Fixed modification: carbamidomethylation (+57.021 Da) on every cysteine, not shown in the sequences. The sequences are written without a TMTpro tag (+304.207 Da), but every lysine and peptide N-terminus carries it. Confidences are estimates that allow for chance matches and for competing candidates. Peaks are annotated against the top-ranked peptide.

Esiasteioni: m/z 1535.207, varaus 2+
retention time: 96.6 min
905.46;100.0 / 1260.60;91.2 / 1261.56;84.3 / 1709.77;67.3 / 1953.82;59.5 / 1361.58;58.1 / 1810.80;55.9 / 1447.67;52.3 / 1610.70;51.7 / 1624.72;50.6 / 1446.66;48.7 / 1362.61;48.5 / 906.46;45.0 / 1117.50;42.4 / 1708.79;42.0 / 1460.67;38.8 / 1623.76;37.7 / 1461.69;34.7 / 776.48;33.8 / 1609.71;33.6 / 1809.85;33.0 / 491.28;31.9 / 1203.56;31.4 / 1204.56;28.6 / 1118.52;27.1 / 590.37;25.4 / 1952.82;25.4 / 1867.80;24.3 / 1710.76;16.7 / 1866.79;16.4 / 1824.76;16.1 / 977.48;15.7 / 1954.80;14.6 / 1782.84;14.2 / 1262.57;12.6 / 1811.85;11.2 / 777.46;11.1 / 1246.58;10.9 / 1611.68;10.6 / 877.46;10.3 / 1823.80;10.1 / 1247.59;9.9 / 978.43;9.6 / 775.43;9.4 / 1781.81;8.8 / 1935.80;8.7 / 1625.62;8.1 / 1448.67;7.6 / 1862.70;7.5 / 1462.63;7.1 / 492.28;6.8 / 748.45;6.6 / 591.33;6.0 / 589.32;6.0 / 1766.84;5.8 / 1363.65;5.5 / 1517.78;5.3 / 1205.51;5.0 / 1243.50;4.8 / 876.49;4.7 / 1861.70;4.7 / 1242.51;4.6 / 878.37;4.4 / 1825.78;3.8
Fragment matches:
mz,ion
589.32,y5
775.43,y6
876.49,y7
977.48,y8
1203.56,y10
1260.60,y11
1446.66,y12
1609.71,y13
1708.79,y14
1823.80,y15
1952.82,y16
491.28,b2
590.37,b3
776.48,b4
905.46,b5
1117.50,b7
1246.58,b8
1361.58,b9
1460.67,b10
1623.76,b11
1809.85,b12
1866.79,b13
1242.51,y11-H2O
1243.50,y11-NH3
1935.80,y16-NH3
748.45,a4
877.46,a5
1781.81,a12
492.28,b2 13C
591.33,b3 13C
777.46,b4 13C
906.46,b5 13C
978.43,y8 13C
1118.52,b7 13C
1204.56,y10 13C
1247.59,b8 13C
1261.56,y11 13C
1362.61,b9 13C
1447.67,y12 13C
1461.69,b10 13C
Proposed peptides:
1. ADVWEPDEDVYWGPETTWLGDER: almost certain
Mods: only the fixed ones; Chemical formula: C133[13C]7H194N30[15N]2O46; Bonds covered: 15 of 22; Organism: Streptomyces formicae

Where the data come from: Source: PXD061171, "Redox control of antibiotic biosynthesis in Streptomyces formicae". Organism(s): Streptomyces formicae. Sample conditions: material: whole-cell biomass; medium: SFM agar; time: 5 days growth. Digest: trypsin. MS/MS on Orbitrap Eclipse, fragmentation by CID. Fragment m/z values are accurate only to about 0.5.